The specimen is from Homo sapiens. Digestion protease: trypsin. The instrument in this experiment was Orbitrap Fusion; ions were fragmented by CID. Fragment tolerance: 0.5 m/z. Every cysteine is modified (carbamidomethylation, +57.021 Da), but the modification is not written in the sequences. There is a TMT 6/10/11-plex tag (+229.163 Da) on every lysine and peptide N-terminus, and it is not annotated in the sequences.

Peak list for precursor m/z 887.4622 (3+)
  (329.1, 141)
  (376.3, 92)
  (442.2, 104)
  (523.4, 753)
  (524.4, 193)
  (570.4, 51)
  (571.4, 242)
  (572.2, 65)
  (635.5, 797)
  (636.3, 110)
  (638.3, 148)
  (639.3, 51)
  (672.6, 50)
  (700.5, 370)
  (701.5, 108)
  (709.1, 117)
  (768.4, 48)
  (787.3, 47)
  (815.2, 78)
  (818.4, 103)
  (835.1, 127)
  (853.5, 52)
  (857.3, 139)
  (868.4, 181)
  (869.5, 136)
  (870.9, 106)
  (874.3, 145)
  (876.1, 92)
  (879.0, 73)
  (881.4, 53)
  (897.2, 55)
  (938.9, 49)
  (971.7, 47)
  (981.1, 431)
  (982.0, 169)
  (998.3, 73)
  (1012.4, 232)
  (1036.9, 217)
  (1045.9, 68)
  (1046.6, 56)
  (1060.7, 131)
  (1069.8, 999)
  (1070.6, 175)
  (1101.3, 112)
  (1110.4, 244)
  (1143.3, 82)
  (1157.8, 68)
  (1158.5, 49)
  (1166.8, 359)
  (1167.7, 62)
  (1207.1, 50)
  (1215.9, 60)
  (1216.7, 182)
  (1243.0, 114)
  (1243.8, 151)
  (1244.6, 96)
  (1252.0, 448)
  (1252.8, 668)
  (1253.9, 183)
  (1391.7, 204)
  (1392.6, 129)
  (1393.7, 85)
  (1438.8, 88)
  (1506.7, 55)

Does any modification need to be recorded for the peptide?
No modifications to list.

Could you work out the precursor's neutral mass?
2659.365 Da. Working: subtract the proton mass 1.00728 from the m/z, then multiply by 3.

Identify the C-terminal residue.
The residue is lysine (K).

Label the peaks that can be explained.
ion	m/z
b14++	1069.8
b7++	635.5
y2	523.4
y12++	981.1
b4	700.5
y15++	1166.8
y14++	1110.4
b3	571.4
b13++	1012.4
y9	1391.7
y2 isotope	524.4
y5	868.4
y3	638.3
b1	329.1
b14-H2O++	1060.7
y9 isotope	1392.6
b8++	709.1
b4 isotope	701.5
b2	442.2
y1	376.3
b15++	1143.3
y13++	1045.9
b3 isotope	572.2
y10	1506.7
b11++	897.2
y3 isotope	639.3

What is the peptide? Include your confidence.
VLEEPKDFSCETEDFK
How sure: 99%

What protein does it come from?
Oncostatin-M-specific receptor subunit beta (OSMR, Q99650), residues 236 to 251.

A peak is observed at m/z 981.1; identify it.
Assignment for m/z 981.1: y12++, i.e. the last 12 residues (PKDFSCETEDFK), charge 2+.

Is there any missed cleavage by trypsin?
1 missed, following K6.